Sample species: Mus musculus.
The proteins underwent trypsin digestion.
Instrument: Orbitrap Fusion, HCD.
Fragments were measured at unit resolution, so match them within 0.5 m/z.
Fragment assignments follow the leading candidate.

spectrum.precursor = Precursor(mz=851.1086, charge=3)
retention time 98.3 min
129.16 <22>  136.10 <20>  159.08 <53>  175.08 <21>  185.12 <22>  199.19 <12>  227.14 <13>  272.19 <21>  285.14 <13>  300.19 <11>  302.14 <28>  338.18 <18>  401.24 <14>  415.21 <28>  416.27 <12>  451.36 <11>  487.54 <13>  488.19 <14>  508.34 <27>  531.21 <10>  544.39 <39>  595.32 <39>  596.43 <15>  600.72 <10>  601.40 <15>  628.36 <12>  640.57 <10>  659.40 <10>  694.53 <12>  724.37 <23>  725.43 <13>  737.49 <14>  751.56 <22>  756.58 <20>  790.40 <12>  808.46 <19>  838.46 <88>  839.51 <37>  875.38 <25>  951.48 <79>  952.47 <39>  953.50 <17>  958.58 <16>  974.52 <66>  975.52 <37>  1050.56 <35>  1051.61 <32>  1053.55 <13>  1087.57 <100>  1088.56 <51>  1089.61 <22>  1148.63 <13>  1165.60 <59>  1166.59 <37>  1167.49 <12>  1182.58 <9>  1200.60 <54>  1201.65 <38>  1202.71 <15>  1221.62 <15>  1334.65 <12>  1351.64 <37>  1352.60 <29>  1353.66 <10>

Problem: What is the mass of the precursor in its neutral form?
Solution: From (m/z − 1.00728) × 3 we get 2550.304 Da.

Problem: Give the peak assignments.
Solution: 175.08 -> y1 | 338.18 -> y2 | 451.36 -> y3 | 508.34 -> y4 | 595.32 -> y5 | 724.37 -> y6 | 838.46 -> y7 | 951.48 -> y8 | 1050.56 -> y9 | 1165.60 -> y10 | 1351.64 -> y11 | 185.12 -> b2 | 272.19 -> b3 | 659.40 -> b7 | 875.38 -> b9 | 974.52 -> b10 | 1087.57 -> b11 | 1200.60 -> b12 | 600.72 -> b12++ | 751.56 -> b14++ | 1148.63 -> y10-NH3 | 1334.65 -> y11-NH3 | 544.39 -> b11++ or b6 | 136.10 -> imm Y | 159.08 -> imm W | 596.43 -> y5 isotope | 725.43 -> y6 isotope | 839.51 -> y7 isotope | 952.47 -> y8 isotope | 975.52 -> b10 isotope | 1088.56 -> b11 isotope | 1166.59 -> y10 isotope | 1201.65 -> b12 isotope | 1352.60 -> y11 isotope

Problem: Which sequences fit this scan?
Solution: LASGSKDTDVIIWDVINESGLYR (near certain, 99%)

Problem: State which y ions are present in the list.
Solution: y1, y2, y3, y4, y5, y6, y7, y8, y9, y10 and y11.

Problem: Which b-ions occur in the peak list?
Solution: b2, b3, b7, b9, b10, b11, b12 and b14.

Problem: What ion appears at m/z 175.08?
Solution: m/z 175.08 is y1: the last residue (R), charge 1+.

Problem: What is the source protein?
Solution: WD repeat-containing protein 3 (Wdr3, Q8BHB4), residues 122 to 144.